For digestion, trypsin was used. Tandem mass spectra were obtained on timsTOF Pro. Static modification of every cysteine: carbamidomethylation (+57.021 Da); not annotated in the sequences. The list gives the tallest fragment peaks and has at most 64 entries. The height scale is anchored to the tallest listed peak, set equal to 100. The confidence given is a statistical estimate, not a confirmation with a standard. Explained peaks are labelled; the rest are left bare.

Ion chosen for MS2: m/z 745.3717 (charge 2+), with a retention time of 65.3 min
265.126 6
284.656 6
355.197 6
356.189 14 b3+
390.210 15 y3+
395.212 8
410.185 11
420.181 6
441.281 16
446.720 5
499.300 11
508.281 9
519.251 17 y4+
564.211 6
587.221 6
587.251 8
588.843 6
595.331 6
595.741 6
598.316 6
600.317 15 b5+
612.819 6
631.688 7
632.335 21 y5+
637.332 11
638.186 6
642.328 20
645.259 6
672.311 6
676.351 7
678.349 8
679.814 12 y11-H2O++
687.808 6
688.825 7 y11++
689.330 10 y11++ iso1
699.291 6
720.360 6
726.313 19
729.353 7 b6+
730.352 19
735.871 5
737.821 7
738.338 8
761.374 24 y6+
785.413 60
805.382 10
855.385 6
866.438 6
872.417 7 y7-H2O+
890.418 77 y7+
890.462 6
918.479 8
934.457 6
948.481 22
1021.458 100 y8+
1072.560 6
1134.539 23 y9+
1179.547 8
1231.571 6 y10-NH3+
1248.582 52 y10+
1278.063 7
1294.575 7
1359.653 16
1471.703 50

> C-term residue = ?
It is arginine (R).

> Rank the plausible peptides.
LQNLMEEIESQR (very high, 99%)

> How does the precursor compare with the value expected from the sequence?
That is an error of +3.1 ppm, since the calculated m/z is 745.3694.

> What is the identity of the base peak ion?
The m/z 1021.458 peak is y8+, meaning the last 8 residues (MEEIESQR), charge 1+.

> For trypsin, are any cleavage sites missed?
It has none.

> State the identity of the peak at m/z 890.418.
m/z 890.418 is y7+: the last 7 residues (EEIESQR), charge 1+.